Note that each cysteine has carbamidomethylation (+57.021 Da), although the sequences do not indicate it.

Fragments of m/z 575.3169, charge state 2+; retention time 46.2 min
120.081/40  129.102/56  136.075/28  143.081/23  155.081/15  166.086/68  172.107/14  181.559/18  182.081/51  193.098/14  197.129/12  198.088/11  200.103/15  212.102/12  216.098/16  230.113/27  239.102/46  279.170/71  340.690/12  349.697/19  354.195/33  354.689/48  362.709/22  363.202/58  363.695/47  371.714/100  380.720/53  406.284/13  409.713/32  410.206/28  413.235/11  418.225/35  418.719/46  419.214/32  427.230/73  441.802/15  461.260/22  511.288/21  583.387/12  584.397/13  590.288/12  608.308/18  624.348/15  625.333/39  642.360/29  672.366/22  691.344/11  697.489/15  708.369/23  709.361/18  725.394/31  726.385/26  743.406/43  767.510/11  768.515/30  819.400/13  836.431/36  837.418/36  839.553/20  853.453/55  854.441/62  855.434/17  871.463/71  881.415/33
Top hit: QAKVTNTQIF (0.99)
Formula: C51H84N14O16
Monoisotopic mass: 1148.6190 Da
Precursor mass error: +0.2 ppm
Bond coverage: 6 of 9
Protein: Auxilin (DNAJC6, O75061)
Location: 312-321
Organism: Homo sapiens
Order not fixed by the main ion series: K3-N6
Fragment annotation: {"120.081": "imm F", "166.086": "y1", "172.107": "a2", "200.103": "b2", "279.170": "y2", "363.202": "b7-H2O^2", "363.695": "b7-NH3^2", "427.230": "b8-H2O^2", "511.288": "y9^2", "624.348": "b6-H2O", "625.333": "b6-NH3", "642.360": "b6", "725.394": "b7-H2O", "726.385": "b7-NH3", "743.406": "b7", "853.453": "b8-H2O", "854.441": "b8-NH3", "871.463": "b8"}

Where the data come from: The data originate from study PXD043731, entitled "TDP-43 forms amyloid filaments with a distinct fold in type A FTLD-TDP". Sample: Homo sapiens. enzyme=chymotrypsin. Peptides were fragmented with HCD and the spectra were recorded on Orbitrap Eclipse.